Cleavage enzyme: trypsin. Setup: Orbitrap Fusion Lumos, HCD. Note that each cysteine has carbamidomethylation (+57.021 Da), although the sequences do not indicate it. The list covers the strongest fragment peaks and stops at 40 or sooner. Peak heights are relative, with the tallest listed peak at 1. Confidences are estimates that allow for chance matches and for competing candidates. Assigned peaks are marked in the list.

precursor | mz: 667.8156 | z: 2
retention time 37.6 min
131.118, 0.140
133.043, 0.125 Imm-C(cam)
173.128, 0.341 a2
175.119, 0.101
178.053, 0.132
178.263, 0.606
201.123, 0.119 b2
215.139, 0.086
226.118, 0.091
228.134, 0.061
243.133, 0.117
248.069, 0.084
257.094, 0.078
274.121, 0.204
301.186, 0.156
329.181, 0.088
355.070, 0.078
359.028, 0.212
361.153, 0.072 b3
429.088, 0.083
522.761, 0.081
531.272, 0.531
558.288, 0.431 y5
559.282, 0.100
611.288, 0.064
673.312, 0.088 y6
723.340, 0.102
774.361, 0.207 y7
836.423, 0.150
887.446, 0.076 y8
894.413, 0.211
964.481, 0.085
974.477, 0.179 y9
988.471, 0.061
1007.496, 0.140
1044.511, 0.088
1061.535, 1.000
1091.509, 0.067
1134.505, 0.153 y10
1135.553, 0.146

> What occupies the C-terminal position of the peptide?
Lysine, written K.

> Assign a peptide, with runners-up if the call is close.
1. SLCSLTDPANEK (0.99)
Another precursor seems to contribute: TVQLSSSELESR, charge 2, m/z 668.34; its peaks: 175.119 is y1 | 329.181 is b3 | 894.413 is y8 | 1007.496 is y9 | 1135.553 is y10